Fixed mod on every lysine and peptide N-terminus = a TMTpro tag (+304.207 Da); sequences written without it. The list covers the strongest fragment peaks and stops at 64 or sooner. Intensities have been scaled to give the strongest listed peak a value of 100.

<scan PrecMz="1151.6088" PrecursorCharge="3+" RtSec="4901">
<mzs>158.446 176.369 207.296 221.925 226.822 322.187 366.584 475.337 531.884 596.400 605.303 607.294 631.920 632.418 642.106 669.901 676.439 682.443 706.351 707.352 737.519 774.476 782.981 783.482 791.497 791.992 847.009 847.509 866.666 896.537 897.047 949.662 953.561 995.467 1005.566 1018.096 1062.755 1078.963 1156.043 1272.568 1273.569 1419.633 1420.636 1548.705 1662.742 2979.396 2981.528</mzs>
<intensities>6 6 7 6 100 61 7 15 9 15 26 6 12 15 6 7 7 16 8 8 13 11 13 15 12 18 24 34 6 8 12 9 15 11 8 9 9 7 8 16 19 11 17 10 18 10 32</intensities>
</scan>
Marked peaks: {"322.187": "y2", "475.337": "b3++", "531.884": "b4++", "596.400": "b5++", "605.303": "y5", "631.920": "b6++", "632.418": "b6++ isotope", "682.443": "b7++", "706.351": "y6", "737.519": "b1", "782.981": "b9++", "783.482": "b9++ isotope", "847.009": "b10++", "847.509": "b10++ isotope", "896.537": "b11++", "949.662": "b3", "953.561": "b12++", "995.467": "y9", "1062.755": "b4", "1272.568": "y12", "1273.569": "y12 isotope", "1419.633": "y13", "1420.636": "y13 isotope"}
Assignment: KVLIEATSNQVNQFGGYTGMTPADFR (prob. 99%)
Theoretical neutral mass: 3451.8055 Da
Mass error: -0.3 ppm
Bonds covered: 16 of 25
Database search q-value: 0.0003
Measured neutral mass: 3451.805 Da
Order not fixed by the main ion series: V2-L3, S8-N9, G15-Y17, T18-M20, P22-D24, F25-R26

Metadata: The peptides come from proteins digested with trypsin. The mass spectrometer was Orbitrap Fusion Lumos.